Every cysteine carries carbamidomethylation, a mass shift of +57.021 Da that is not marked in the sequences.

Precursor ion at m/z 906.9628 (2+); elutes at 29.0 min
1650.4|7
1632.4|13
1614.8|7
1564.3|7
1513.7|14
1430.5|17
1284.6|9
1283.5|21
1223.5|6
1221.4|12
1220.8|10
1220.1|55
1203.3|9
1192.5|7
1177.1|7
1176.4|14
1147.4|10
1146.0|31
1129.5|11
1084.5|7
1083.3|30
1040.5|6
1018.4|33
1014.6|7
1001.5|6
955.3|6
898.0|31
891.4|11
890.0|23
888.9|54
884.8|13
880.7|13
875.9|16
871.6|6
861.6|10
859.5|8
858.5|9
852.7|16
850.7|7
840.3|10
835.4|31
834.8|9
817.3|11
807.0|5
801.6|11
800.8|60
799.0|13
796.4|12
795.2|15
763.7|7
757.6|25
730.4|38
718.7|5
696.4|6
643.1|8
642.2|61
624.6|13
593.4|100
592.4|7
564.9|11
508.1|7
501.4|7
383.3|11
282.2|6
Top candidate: LVSTEHQCQHPLTTR[Label:13C(6)], 99%
PTMs: a heavy SILAC label on R15 | Mass error: +3.7 ppm | Explained intensity: 48% | Backbone bonds with an ion: 9 of 14 | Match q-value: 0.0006 | Measured neutral mass: 1811.911 Da | Order taken from the database: L1-V2, T4-E5, H6-Q7, P11-L12
Labelled peaks: 593.4 is y5; 730.4 is y6; 858.5 is y7; 1018.4 is y8; 1283.5 is y10; 642.2 is y10^2; 1513.7 is y12; 800.8 is y13^2; 795.2 is b7; 955.3 is b8; 1083.3 is b9; 1430.5 is b12; 1632.4 is b14; 840.3 is y7-H2O; 1001.5 is y8-NH3; 1129.5 is y9-NH3; 1203.3 is b10-NH3; 1614.8 is b14-H2O; 1192.5 is a10; 898.0 is prec-H2O^2; 1084.5 is b9 iso1; 1284.6 is y10 iso1

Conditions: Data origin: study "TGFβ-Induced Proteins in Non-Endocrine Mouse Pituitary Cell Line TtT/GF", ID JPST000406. Taxon: Mus musculus. Sample conditions: strain: TtT/GF; material: cultured cells; silac mix: vehicle (light) and SB431542 TGFβ receptor I inhibitor (heavy); fraction: fraction 16. The enzyme used for digestion was trypsin. Instrument = LTQ Orbitrap. Low-resolution MS/MS; allow 0.5 m/z on fragment masses.